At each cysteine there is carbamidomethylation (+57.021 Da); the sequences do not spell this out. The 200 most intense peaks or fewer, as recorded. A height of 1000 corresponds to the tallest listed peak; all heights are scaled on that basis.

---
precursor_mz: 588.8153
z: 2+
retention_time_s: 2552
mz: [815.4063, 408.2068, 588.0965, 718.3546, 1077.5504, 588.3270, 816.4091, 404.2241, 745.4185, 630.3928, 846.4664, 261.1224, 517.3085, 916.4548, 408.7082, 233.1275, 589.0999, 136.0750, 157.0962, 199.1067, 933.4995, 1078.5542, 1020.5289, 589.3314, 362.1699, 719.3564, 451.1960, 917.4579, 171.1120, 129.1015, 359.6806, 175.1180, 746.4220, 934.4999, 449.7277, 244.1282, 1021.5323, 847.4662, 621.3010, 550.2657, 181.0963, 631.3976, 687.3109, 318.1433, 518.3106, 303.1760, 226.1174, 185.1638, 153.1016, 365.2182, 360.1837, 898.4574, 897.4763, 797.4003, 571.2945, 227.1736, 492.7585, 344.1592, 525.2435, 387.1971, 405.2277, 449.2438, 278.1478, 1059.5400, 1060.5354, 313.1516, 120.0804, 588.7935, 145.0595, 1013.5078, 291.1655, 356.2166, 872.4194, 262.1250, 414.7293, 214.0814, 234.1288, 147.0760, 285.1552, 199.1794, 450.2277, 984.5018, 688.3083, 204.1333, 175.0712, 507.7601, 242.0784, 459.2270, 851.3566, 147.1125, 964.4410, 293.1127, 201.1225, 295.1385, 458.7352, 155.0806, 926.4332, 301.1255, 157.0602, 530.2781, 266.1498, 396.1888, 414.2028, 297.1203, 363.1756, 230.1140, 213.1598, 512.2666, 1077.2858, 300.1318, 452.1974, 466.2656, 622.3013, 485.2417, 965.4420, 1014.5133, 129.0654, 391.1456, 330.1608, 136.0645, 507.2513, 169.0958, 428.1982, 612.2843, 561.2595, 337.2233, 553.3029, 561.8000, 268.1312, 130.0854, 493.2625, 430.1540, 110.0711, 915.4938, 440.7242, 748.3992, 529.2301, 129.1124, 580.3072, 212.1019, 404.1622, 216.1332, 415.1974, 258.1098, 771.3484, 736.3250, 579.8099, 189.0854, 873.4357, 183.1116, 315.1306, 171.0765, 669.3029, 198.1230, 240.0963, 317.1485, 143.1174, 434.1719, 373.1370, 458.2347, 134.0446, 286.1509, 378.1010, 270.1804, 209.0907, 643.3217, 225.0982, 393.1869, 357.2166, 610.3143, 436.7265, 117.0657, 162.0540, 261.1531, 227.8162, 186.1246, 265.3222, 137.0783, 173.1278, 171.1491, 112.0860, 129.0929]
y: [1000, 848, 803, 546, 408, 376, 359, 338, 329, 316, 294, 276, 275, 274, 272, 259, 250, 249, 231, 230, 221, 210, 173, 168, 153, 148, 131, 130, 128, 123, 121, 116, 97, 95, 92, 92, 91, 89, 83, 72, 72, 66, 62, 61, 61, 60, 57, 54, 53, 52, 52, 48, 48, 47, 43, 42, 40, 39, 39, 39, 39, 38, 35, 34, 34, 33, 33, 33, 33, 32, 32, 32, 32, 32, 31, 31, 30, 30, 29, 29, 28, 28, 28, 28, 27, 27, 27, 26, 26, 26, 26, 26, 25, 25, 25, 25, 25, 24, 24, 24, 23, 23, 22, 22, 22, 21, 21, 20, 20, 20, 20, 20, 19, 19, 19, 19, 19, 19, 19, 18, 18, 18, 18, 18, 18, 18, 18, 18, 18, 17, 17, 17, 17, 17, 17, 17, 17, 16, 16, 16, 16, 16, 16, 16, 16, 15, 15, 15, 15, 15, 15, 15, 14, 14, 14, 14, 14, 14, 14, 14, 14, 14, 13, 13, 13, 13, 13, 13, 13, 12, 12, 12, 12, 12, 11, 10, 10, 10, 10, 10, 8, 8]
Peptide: VGSSTDLITQR 0.99
Mods: none | Calculated mass: 1175.6146 Da | Precursor mass error: +1.2 ppm | Share of listed intensity explained: 30% | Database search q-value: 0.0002
Fragment annotation: 112.0860 imm(R-17), 129.1015 a2, 129.1124 imm(R), 157.0962 b2, 175.1180 y1, 216.1332 a3, 226.1174 b3-18, 244.1282 b3, 286.1509 y2-17, 303.1760 y2, 313.1516 b4-18, 387.1971 y3-17, 391.1456 int(SSTD), 404.2241 y3, 405.2277 y3 isotope, 414.7293 y7-18^2+, 458.7352 y8-17^2+, 517.3085 y4, 518.3106 y4 isotope, 530.2781 y10-18^2+, 579.8099 precursor-18^2+, 580.3072 precursor-18^2+ isotope, 630.3928 y5, 631.3976 y5 isotope, 745.4185 y6, 746.4220 y6 isotope, 846.4664 y7, 847.4662 y7 isotope, 915.4938 y8-18, 933.4995 y8, 934.4999 y8 isotope, 984.5018 b10-18, 1020.5289 y9, 1021.5323 y9 isotope, 1059.5400 y10-18, 1060.5354 y10-18 isotope, 1077.5504 y10, 1078.5542 y10 isotope
Probably co-isolated: YPTPPAVCSGK (2+), giving 147.1125 y1, 204.1333 y2, 261.1224 b2, 291.1655 y3, 362.1699 b3, 451.1960 y4, 550.2657 y5, 621.3010 y6, 718.3546 y7, 815.4063 y8, 916.4548 y9, 1013.5078 y10

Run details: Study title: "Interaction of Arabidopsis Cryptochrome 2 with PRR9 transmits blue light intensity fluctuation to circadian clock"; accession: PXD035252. The origin of the sample is Arabidopsis thaliana. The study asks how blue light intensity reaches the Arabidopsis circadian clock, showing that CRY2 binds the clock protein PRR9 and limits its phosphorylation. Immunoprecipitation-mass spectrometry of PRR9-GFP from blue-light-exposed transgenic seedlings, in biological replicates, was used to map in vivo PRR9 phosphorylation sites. Two-week-old PRR9:PRR9-GFP seedlings, 5 h blue light; GFP-Trap immunoprecipitation, on-bead trypsin digestion; 20 cm EASY-Spray C18 nanoLC, 75 min gradient; Orbitrap Fusion Lumos DDA with HCD; Proteome Discoverer 2.4 with phosphorylation as variable modification. Sample conditions: genotype: PRR9:PRR9-GFP transgenic; material: seedlings; treatment: blue light 40 µmol m-2 s-1; time: 5 h blue light from ZT0 (ZT5); medium: MS medium with 3% sucrose; extract: GFP-Trap immunoprecipitation of PRR9-GFP, on-bead trypsin digest. Digestion protease: trypsin. Setup: Orbitrap Fusion Lumos, HCD.